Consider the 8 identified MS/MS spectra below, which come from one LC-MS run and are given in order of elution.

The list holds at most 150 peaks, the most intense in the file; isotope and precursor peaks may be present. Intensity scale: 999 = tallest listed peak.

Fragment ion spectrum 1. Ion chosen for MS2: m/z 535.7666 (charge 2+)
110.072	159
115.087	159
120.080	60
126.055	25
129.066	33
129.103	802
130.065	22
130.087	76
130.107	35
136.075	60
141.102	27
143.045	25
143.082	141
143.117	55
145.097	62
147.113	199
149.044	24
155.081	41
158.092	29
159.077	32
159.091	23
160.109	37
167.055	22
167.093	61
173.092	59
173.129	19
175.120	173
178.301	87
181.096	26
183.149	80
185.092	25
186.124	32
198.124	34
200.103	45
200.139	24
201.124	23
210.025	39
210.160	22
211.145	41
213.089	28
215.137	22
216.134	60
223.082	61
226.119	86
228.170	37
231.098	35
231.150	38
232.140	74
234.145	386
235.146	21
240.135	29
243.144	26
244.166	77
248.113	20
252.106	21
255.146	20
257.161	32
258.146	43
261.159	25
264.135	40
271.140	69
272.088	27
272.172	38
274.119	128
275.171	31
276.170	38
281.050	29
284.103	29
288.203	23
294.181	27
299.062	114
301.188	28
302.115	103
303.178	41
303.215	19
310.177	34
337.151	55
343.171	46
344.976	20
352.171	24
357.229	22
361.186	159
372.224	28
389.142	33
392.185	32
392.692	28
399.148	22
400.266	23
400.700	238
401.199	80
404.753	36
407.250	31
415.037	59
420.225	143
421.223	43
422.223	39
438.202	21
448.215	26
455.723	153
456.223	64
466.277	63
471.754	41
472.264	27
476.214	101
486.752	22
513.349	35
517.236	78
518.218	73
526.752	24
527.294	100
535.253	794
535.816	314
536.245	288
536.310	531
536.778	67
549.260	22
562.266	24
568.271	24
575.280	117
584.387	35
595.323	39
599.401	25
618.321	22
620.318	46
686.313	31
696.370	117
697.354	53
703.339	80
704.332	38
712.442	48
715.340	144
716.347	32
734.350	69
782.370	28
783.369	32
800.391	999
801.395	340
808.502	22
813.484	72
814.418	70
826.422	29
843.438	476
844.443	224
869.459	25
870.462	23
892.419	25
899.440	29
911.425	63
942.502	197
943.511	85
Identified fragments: 175.120: y1 | 232.140: y2 | 361.186: y3 | 476.214: y4 | 575.280: y5 | 703.339: y6 | 352.171: y6++ | 800.391: y7 | 400.700: y7++ | 143.082: b2 | 271.140: b3 | 595.323: b6 | 158.092: y1-NH3 | 343.171: y3-H2O | 686.313: y6-NH3 | 782.370: y7-H2O | 783.369: y7-NH3 | 392.185: y7-NH3++ | 911.425: y8-NH3 | 455.723: y8-H2O++ | 115.087: a2 | 243.144: a3 | 401.199: y7++ isotope | 456.223: y8-H2O++ isotope | 801.395: y7 isotope
Proposed peptides:
  AAQPQVDEGR (99%)
Error: +3.2 ppm | Matched intensity: 26% | Residues whose order the peaks leave open: none

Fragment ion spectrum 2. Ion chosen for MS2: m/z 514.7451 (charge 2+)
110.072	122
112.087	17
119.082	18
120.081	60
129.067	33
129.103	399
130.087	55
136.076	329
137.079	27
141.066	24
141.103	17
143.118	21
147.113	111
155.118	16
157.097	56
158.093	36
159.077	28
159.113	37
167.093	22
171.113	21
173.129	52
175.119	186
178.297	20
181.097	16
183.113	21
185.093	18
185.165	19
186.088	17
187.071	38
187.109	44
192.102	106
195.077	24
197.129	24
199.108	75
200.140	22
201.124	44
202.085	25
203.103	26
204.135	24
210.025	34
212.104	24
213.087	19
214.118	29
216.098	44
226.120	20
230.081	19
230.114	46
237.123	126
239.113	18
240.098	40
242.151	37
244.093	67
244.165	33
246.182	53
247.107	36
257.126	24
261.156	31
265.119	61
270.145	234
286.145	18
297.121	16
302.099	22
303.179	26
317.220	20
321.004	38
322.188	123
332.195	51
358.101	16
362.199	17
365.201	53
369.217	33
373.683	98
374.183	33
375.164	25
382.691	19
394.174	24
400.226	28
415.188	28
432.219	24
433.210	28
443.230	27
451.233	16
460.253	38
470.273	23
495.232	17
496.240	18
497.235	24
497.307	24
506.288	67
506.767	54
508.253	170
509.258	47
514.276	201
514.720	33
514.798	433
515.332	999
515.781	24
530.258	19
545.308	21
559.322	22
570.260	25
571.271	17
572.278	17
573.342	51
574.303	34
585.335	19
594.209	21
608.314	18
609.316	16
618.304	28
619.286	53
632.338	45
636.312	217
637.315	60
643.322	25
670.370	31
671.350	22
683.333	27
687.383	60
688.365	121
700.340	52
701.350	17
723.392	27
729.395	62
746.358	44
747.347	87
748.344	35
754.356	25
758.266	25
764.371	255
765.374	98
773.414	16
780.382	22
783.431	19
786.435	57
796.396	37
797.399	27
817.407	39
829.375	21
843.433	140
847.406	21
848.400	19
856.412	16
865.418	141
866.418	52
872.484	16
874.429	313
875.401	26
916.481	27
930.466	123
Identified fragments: 175.119: y1 | 322.188: y2 | 451.233: y3 | 508.253: y4 | 636.312: y5 | 764.371: y6 | 382.691: y6++ | 865.418: y7 | 433.210: y7++ | 265.119: b2 | 158.093: y1-NH3 | 618.304: y5-H2O | 619.286: y5-NH3 | 746.358: y6-H2O | 747.347: y6-NH3 | 373.683: y6-H2O++ | 847.406: y7-H2O | 247.107: b2-H2O | 375.164: b3-H2O | 237.123: a2 | 112.087: imm(R-NH3) | 120.081: imm(F) | 136.076: imm(Y) | 137.079: imm(Y) isotope | 374.183: y6-H2O++ isotope | 509.258: y4 isotope | 637.315: y5 isotope | 748.344: y6-NH3 isotope | 765.374: y6 isotope | 866.418: y7 isotope
Proposed peptides:
  YTQQGEFR (99%)
Error: +3.2 ppm | Matched intensity: 28% | Residues whose order the peaks leave open: none

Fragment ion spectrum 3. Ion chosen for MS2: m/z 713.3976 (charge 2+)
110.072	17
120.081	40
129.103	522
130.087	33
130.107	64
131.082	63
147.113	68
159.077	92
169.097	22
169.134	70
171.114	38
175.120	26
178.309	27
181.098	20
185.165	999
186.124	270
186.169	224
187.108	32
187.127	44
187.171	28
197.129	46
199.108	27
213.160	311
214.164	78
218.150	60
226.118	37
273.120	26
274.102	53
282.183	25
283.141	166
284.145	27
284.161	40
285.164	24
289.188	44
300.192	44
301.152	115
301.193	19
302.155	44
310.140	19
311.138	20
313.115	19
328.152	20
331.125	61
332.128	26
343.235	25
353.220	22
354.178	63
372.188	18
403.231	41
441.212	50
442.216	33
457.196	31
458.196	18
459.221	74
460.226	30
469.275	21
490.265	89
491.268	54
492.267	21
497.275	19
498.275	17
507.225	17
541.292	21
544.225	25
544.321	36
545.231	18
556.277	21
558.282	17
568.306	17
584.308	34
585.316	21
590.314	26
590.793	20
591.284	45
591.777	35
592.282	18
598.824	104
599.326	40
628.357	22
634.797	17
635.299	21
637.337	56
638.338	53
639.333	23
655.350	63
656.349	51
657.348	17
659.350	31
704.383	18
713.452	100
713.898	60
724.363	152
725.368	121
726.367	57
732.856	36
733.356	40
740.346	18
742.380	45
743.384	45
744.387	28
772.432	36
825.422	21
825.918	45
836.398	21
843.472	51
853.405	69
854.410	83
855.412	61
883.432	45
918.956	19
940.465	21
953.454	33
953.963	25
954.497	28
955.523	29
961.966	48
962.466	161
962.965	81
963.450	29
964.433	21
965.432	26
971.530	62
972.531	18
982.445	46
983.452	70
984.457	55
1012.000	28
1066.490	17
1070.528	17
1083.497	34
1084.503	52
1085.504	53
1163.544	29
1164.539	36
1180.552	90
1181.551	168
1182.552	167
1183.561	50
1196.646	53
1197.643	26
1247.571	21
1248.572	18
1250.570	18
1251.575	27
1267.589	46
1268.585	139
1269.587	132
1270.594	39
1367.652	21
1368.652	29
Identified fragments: 175.120: y1 | 544.321: y5 | 659.350: y6 | 772.432: y7 | 843.472: y8 | 971.530: y9 | 1196.646: y11 | 598.824: y11++ | 954.497: y9-NH3 | 541.292: y10-H2O++ | 590.314: y11-NH3++ | 637.337: b6-NH3 | 599.326: y11++ isotope | 972.531: y9 isotope | 1197.643: y11 isotope
Proposed peptides:
  KTPQQALDAAVQR (90%)
Error: +5.0 ppm | Matched intensity: 7% | Residues whose order the peaks leave open: K1-T2, P3-Q4, A9-Q12

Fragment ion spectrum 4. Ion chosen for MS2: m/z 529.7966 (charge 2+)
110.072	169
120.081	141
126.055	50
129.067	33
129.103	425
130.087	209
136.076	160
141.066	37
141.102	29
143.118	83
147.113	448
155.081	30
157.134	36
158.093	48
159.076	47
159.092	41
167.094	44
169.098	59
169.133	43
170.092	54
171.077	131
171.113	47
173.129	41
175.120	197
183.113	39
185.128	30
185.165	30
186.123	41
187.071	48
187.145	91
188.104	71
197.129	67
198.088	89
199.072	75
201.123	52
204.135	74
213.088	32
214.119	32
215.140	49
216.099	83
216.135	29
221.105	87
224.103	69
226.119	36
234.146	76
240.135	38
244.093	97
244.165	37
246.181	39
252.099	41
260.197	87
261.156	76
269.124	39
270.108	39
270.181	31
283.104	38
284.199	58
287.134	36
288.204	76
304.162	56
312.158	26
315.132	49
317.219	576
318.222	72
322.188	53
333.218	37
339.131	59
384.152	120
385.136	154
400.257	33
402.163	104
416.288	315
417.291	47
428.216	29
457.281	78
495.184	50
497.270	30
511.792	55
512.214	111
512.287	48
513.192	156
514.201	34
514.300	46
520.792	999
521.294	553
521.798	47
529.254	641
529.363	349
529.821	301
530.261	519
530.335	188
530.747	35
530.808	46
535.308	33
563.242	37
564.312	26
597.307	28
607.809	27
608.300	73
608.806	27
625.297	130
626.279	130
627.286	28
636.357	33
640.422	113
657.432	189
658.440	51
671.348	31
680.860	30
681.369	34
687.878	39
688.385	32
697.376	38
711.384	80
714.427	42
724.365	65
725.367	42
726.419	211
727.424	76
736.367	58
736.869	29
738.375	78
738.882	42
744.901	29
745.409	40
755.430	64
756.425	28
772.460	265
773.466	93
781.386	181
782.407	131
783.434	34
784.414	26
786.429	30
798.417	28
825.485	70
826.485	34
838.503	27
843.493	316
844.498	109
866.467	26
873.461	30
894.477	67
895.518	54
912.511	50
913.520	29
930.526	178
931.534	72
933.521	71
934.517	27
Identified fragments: 147.113: y1 | 246.181: y2 | 416.288: y4 | 657.432: y6 | 772.460: y7 | 843.493: y8 | 930.526: y9 | 216.099: b2 | 287.134: b3 | 402.163: b4 | 129.103: y1-H2O | 130.087: y1-NH3 | 755.430: y7-NH3 | 825.485: y8-H2O | 912.511: y9-H2O | 198.088: b2-H2O | 199.072: b2-NH3 | 269.124: b3-H2O | 270.108: b3-NH3 | 384.152: b4-H2O | 385.136: b4-NH3 | 512.214: b5-H2O | 513.192: b5-NH3 | 625.297: b6-H2O | 626.279: b6-NH3 | 738.375: b7-H2O | 894.477: b9-H2O | 188.104: a2 | 520.792: precursor-H2O++ | 141.066: int(SA-H2O) | 143.118: int(LG-CO) | 159.076: int(SA) | 171.113: int(LG) | 187.071: int(AD) | 244.093: int(DQ) | 270.181: int(LGV) | 284.199: int(LLG) | 315.132: int(ADQ) | 428.216: int(ADQL) | 417.291: y4 isotope | 521.294: precursor-H2O++ isotope | 521.798: precursor-H2O++ 2nd isotope | 627.286: b6-NH3 isotope | 658.440: y6 isotope | 773.466: y7 isotope | 826.485: y8-H2O isotope | 844.498: y8 isotope | 913.520: y9-H2O isotope | 931.534: y9 isotope
Proposed peptides:
  QSADQLLGVK (99%)
Error: +1.8 ppm | Matched intensity: 46% | Residues whose order the peaks leave open: Q5-L6, L7-G8

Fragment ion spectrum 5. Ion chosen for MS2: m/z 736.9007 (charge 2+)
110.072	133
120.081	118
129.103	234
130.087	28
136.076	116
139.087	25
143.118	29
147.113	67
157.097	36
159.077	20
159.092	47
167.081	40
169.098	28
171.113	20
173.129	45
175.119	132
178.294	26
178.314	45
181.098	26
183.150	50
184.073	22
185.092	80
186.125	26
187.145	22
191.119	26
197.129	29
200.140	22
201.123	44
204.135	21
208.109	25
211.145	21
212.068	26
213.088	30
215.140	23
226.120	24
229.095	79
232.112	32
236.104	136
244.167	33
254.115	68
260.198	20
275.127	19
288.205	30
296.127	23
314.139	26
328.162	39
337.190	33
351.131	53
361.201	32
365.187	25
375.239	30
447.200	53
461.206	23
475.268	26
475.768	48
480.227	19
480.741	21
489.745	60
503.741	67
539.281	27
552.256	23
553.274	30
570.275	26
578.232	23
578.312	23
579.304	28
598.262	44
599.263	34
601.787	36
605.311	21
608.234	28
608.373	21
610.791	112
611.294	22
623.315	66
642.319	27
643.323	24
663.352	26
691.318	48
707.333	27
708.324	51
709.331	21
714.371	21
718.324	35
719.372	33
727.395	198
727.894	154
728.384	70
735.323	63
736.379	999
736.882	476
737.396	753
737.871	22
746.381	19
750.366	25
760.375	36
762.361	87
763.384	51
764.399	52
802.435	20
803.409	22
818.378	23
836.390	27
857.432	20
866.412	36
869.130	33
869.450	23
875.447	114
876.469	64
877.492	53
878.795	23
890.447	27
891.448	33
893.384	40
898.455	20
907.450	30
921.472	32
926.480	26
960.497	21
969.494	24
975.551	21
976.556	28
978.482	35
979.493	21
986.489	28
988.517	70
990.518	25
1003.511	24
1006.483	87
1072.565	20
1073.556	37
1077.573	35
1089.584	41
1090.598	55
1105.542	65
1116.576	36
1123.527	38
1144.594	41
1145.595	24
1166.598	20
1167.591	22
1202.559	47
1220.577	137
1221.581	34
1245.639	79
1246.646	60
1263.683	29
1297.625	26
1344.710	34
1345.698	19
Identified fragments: 175.119: y1 | 578.232: y5 | 691.318: y6 | 762.361: y7 | 875.447: y8 | 988.517: y9 | 1116.576: y10 | 1245.639: y11 | 623.315: y11++ | 1344.710: y12 | 857.432: y8-H2O | 211.145: b2-NH3 | 728.384: precursor-NH3++ | 1246.646: y11 isotope
Proposed peptides:
  KVEQILALAGC[+57.0215]DR (90%)
Error: +3.5 ppm | Matched intensity: 10% | Residues whose order the peaks leave open: A9-D12

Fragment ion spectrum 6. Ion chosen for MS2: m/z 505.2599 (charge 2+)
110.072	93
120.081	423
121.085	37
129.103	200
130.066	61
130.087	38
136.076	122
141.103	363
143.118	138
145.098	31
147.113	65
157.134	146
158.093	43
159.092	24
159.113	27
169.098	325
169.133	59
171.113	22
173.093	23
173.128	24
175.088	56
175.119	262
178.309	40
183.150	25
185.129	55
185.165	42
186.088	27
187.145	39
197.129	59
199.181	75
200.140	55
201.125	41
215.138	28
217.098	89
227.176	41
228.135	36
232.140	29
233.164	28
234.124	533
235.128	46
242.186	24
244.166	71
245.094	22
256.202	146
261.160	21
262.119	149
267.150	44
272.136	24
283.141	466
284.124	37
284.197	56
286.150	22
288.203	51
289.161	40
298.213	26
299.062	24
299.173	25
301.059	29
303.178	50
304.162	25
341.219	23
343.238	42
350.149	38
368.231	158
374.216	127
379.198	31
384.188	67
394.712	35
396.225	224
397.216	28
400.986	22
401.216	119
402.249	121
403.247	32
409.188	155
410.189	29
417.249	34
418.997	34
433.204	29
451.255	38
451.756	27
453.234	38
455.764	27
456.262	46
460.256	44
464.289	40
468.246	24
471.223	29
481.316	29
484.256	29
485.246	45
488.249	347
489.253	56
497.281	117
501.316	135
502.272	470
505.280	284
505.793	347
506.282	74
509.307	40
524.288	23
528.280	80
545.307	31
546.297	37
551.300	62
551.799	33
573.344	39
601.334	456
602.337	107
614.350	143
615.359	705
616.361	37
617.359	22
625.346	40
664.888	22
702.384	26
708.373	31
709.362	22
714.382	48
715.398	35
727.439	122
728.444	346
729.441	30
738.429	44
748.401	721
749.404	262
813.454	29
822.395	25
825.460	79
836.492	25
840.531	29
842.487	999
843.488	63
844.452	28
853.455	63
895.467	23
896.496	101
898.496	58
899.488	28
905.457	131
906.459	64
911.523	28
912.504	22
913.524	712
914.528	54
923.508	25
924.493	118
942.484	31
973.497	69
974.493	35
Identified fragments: 175.119: y1 | 304.162: y2 | 401.216: y3 | 488.249: y4 | 601.334: y5 | 748.401: y6 | 895.467: y7 | 262.119: b2 | 409.188: b3 | 158.093: y1-NH3 | 286.150: y2-H2O | 384.188: y3-NH3 | 471.223: y4-NH3 | 245.094: b2-NH3 | 234.124: a2 | 120.081: imm(F) | 121.085: imm(F) isotope | 235.128: a2 isotope | 410.189: b3 isotope | 489.253: y4 isotope | 602.337: y5 isotope | 749.404: y6 isotope
Proposed peptides:
  NFFLSPER (99%)
Error: +2.3 ppm | Matched intensity: 26% | Residues whose order the peaks leave open: none

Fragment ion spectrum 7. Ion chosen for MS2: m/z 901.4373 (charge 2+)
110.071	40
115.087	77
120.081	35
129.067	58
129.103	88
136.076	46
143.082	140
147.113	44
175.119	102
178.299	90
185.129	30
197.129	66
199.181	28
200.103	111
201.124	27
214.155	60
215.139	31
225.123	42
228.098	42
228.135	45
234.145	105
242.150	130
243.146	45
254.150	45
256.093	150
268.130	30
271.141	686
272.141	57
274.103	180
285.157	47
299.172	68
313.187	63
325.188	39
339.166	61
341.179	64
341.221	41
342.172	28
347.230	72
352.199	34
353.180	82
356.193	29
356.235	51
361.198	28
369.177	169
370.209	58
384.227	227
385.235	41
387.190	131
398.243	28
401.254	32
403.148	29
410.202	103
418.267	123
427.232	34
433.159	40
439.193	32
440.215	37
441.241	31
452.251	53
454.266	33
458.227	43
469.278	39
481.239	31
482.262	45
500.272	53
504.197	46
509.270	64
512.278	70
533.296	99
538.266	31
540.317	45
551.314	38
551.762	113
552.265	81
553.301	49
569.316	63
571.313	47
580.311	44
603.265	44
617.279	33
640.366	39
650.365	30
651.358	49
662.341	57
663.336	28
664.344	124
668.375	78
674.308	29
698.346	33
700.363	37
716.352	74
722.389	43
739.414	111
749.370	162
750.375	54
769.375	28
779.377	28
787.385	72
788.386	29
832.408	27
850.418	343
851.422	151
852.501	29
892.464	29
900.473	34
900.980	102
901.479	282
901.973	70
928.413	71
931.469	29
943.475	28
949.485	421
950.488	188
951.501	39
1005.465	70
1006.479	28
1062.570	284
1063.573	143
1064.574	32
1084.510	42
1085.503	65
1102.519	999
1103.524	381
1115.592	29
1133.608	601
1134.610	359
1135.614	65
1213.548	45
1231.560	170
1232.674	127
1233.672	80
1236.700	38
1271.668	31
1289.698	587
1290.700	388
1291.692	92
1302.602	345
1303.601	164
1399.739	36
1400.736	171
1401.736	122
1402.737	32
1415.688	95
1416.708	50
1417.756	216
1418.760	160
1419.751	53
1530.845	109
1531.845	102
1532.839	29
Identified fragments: 175.119: y1 | 664.344: y5 | 779.377: y6 | 1005.465: y8 | 1102.519: y9 | 551.762: y9++ | 1231.560: y10 | 1302.602: y11 | 1415.688: y12 | 274.103: b3 | 387.190: b4 | 500.272: b5 | 571.313: b6 | 1084.510: y9-H2O | 1085.503: y9-NH3 | 1213.548: y10-H2O | 256.093: b3-H2O | 369.177: b4-H2O | 482.262: b5-H2O | 553.301: b6-H2O | 120.081: imm(F) | 552.265: y9++ isotope | 1103.524: y9 isotope | 1303.601: y11 isotope
Proposed peptides:
  DGTLIAEPPEDFQVDR (99%)
Error: +3.9 ppm | Matched intensity: 25% | Residues whose order the peaks leave open: D1-T3, P9-E10, F12-D15

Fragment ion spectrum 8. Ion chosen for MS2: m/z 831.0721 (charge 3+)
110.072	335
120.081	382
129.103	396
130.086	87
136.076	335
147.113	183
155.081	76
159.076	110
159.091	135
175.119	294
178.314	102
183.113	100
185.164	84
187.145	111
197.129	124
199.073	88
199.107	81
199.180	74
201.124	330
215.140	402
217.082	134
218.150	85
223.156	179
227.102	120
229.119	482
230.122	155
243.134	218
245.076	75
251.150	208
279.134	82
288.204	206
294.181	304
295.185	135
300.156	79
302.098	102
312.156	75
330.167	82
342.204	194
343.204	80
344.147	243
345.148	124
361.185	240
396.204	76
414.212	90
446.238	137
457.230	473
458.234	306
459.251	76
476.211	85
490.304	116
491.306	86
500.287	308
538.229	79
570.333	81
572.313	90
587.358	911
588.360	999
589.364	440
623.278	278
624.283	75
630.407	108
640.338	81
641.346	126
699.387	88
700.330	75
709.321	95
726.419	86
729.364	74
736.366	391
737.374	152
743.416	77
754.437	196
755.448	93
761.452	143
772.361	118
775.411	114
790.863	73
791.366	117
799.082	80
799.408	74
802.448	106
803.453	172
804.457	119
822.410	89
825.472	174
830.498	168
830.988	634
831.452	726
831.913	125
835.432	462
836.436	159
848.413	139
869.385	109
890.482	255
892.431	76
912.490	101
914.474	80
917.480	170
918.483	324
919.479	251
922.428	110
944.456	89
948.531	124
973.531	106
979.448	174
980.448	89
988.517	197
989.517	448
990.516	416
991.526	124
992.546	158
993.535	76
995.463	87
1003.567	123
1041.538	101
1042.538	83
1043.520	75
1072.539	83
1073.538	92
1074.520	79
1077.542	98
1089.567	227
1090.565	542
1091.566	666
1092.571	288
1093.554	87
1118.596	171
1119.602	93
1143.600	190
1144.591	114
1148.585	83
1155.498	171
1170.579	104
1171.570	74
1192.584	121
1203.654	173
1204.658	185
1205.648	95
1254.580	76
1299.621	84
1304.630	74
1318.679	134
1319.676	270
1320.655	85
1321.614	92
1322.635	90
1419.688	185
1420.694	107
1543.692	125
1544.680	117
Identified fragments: 175.119: y1 | 361.185: y3 | 476.211: y4 | 623.278: y5 | 736.366: y6 | 835.432: y7 | 948.531: y8 | 1077.542: y9 | 1192.584: y10 | 1321.614: y11 | 869.385: y15++ | 414.212: b4 | 641.346: b7 | 754.437: b8 | 825.472: b9 | 912.490: b10 | 1041.538: b11 | 1170.579: b12 | 1299.621: b13 | 1543.692: b15 | 772.361: b15++ | 396.204: b4-H2O | 120.081: imm(F) | 624.283: y5 isotope | 737.374: y6 isotope | 836.436: y7 isotope | 1042.538: b11 isotope
Proposed peptides:
  ARGEVAGIASEEEDEIVIFDGER (99%)
Error: +2.8 ppm | Matched intensity: 17% | Residues whose order the peaks leave open: A1-E4, V5-G7, G21-E22
Looks chimeric with: LDLDLTADSQPPVFK/2 at m/z 829.94, with 147.113: y1 | 229.119: b2 | 294.181: y2 | 342.204: b3 | 457.230: b4 | 490.304: y4 | 587.358: y5 | 802.448: y7 | 917.480: y8 | 944.456: b9 | 988.517: y9 | 1089.567: y10

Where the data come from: Proteins were proteolysed with trypsin. MS instrument: Orbitrap Fusion Lumos | fragmentation: HCD.